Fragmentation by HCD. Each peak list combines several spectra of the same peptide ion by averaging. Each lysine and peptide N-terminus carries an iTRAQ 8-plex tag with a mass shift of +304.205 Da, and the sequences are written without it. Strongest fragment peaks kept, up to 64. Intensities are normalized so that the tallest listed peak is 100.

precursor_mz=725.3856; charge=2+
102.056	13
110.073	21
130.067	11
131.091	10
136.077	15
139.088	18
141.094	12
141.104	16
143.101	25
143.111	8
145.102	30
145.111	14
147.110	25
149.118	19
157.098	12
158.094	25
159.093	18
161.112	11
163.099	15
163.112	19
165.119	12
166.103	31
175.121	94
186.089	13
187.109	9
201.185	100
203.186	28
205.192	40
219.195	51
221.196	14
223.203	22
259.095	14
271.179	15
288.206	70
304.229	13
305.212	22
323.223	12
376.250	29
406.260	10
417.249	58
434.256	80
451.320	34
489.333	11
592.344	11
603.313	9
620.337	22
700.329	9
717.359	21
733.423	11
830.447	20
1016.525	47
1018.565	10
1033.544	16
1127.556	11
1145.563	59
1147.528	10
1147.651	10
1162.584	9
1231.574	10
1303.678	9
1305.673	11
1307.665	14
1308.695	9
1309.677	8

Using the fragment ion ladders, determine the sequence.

The neutral mass of the precursor (m/z 725.3856, 2+) is 1448.757 Da.

Series: y; read from: C-terminus; start: water plus a proton (19.018):
y1 175.121: +156.103 = R
y2 288.206: +113.085 = L/I
y3 417.249: +129.043 = E
y ion 603.313: +186.064 = a mass that would fit W, or A + D, or E + G
y ion 717.359: +114.046 = N
y ion 830.447: +113.088 = L/I
y ion 1016.525: +186.078 = W
Last y ion to MH+: 433.24 = E with the terminal +304.21

The b series goes from the N-terminus, and its starting value is a proton (1.007):
b1 434.256: +433.249 = E with the terminal +304.21
b2 620.337: +186.081 = W
b3 733.423: +113.086 = L/I
b ion 1033.544: +300.121 = a mass that would fit H + Y, or N + W
b ion 1162.584: +129.040 = E
From the end of the b ladder to the whole peptide (MH+, less water): 269.17 = a mass that would fit L/I + R

The steps fix EWLN[186.064 Da]ELR, where a mass stands for residues that they leave open. Each L may be isoleucine.

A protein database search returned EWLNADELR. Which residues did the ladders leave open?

The gap of 186.064 is AD, calculated 186.064.
Its calculated mass is 1448.757 Da, and the precursor gives 1448.757.

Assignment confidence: very strong
Ion assignments: y1 at 175.121; b1 at 434.256; y2 at 288.206; b7-NH3 at 1145.563; y3 at 417.249; y8 at 1016.525; y1-NH3 at 158.094; b2 at 620.337; cleaved tag at 305.212; y6 at 717.359; y7 at 830.447; imm. W at 159.093; b6 at 1033.544; y2-NH3 at 271.179; internal NA at 186.089; imm. E at 102.056; b3 at 733.423; a2 at 592.344; a1 at 406.260; b7 at 1162.584; y6-NH3 at 700.329; y5 at 603.313